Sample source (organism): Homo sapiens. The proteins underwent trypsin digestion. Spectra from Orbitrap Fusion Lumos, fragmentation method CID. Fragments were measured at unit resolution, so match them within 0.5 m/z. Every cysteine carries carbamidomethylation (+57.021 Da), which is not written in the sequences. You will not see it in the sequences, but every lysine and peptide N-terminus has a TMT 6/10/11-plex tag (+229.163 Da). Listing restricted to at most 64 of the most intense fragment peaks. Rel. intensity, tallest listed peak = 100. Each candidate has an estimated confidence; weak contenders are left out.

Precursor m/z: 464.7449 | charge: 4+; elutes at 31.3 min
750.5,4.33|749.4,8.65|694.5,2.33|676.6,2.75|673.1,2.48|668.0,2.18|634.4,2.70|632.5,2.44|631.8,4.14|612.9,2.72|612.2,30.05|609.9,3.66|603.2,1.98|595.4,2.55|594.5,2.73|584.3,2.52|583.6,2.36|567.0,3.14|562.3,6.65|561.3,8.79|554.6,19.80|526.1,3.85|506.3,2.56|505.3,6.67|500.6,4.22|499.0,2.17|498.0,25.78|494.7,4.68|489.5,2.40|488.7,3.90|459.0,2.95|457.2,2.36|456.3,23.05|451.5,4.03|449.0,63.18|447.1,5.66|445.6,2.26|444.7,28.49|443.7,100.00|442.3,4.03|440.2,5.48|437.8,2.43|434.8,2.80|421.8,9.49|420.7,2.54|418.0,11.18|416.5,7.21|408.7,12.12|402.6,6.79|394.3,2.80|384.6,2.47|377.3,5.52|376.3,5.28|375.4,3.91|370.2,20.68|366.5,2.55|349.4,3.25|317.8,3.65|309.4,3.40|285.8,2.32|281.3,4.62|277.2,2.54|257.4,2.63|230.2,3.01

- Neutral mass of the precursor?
  Result 1854.950 Da; calc: (m/z − 1.00728) × 4.

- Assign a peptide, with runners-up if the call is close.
  M(+15.99)QEDLCHIAHK - confident

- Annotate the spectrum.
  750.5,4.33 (b4 M+1)|749.4,8.65 (b4)|694.5,2.33 (none)|676.6,2.75 (none)|673.1,2.48 (none)|668.0,2.18 (none)|634.4,2.70 (b3)|632.5,2.44 (none)|631.8,4.14 (none)|612.9,2.72 (none)|612.2,30.05 (y8^2)|609.9,3.66 (none)|603.2,1.98 (none)|595.4,2.55 (none)|594.5,2.73 (none)|584.3,2.52 (y3)|583.6,2.36 (none)|567.0,3.14 (none)|562.3,6.65 (none)|561.3,8.79 (none)|554.6,19.80 (y7^2)|526.1,3.85 (none)|506.3,2.56 (b2 M+1)|505.3,6.67 (b2)|500.6,4.22 (none)|499.0,2.17 (none)|498.0,25.78 (y6^2)|494.7,4.68 (none)|489.5,2.40 (none)|488.7,3.90 (none)|459.0,2.95 (none)|457.2,2.36 (none)|456.3,23.05 (none)|451.5,4.03 (none)|449.0,63.18 (none)|447.1,5.66 (none)|445.6,2.26 (none)|444.7,28.49 (none)|443.7,100.00 (none)|442.3,4.03 (none)|440.2,5.48 (none)|437.8,2.43 (none)|434.8,2.80 (none)|421.8,9.49 (none)|420.7,2.54 (none)|418.0,11.18 (y5^2)|416.5,7.21 (none)|408.7,12.12 (y8^3 or y5-H2O^2)|402.6,6.79 (none)|394.3,2.80 (none)|384.6,2.47 (none)|377.3,5.52 (b1)|376.3,5.28 (y1)|375.4,3.91 (none)|370.2,20.68 (y7^3)|366.5,2.55 (none)|349.4,3.25 (none)|317.8,3.65 (none)|309.4,3.40 (none)|285.8,2.32 (none)|281.3,4.62 (none)|277.2,2.54 (none)|257.4,2.63 (none)|230.2,3.01 (none)

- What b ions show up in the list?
  b1, b2, b3 and b4.

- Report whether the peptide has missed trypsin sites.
  No, none.